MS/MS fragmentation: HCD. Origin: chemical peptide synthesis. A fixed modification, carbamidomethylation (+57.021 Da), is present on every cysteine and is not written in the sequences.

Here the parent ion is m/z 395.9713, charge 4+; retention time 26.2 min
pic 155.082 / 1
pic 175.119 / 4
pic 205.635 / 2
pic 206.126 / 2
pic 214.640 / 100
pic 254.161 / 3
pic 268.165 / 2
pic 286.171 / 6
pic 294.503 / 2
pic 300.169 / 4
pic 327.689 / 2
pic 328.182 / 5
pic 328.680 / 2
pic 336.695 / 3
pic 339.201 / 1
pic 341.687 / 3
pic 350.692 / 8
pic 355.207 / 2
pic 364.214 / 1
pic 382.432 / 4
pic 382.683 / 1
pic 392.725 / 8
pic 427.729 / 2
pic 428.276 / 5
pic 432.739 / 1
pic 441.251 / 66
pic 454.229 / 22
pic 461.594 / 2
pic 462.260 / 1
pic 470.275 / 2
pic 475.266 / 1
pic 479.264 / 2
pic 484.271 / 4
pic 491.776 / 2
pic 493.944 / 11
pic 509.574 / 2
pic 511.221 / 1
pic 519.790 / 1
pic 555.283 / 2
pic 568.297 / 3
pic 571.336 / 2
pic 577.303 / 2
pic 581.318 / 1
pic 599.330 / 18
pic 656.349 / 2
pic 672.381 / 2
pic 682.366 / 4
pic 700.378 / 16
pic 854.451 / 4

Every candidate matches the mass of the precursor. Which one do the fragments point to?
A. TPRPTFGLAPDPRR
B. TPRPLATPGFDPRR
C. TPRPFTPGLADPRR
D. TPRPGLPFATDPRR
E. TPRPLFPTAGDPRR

Pick C, TPRPFTPGLADPRR.

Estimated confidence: firm, 99%
Ions assigned: y1 at 175.119 | y3 at 428.276 | y3++ at 214.640 | y6++ at 364.214 | y7++ at 392.725 | y8++ at 441.251 | y8+++ at 294.503 | y9++ at 491.776 | y9+++ at 328.182 | y12+++ at 461.594 | y13+++ at 493.944 | b3 at 355.207 | b5 at 599.330 | b5++ at 300.169 | b6 at 700.378 | b6++ at 350.692 | b8 at 854.451 | b8++ at 427.729 | b9++ at 484.271 | b10++ at 519.790 | b11++ at 577.303 | y3-NH3++ at 206.126 | y8-NH3++ at 432.739 | b5-H2O at 581.318 | b6-H2O at 682.366 | b6-H2O++ at 341.687 | b9-H2O++ at 475.266 | b11-H2O++ at 568.297 | a5 at 571.336 | a6 at 672.381 | int(PG) at 155.082 | int(PR) at 254.161 | int(PGL) at 268.165 | int(PGLA) at 339.201 | int(PGLAD) at 454.229